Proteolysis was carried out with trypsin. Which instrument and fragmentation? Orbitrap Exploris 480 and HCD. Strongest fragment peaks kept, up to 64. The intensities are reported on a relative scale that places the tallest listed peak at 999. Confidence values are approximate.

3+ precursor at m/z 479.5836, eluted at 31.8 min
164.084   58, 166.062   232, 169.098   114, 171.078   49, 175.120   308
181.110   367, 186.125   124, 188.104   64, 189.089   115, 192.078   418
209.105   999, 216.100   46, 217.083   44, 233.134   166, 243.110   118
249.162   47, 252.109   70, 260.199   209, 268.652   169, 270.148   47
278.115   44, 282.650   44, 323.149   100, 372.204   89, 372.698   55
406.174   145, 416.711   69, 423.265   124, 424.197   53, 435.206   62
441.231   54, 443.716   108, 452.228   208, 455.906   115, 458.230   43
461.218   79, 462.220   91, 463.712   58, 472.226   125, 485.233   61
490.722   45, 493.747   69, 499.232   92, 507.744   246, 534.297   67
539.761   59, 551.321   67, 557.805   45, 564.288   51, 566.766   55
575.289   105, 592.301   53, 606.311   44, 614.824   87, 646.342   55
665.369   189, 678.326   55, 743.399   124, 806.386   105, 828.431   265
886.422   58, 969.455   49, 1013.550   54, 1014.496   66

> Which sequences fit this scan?
AHNTK(+57.02)YNQYLK
How sure: 90%
Other contenders: none found

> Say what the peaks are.
b2 = 209.105; a2 = 181.110; y6 = 828.431; b8(2+) = 507.744; y2 = 260.199; y5 = 665.369; int(YNQ) = 406.174; y3 = 423.265; int(NQ) = 243.110; y10(3+) = 455.906; b7(2+) = 443.716; b3 = 323.149; b8-17(2+) = 499.232; y8(3+) = 372.204; y9(2+) = 614.824; int(HN) = 252.109; y4 = 551.321; y4-17 = 534.297; int(NT-28) = 188.104; b7-17(2+) = 435.206; b7 = 886.422; y7 = 1013.550; b4 = 424.197; int(NT) = 216.100; y8(2+) = 557.805; int(YN) = 278.115; y9-17(2+) = 606.311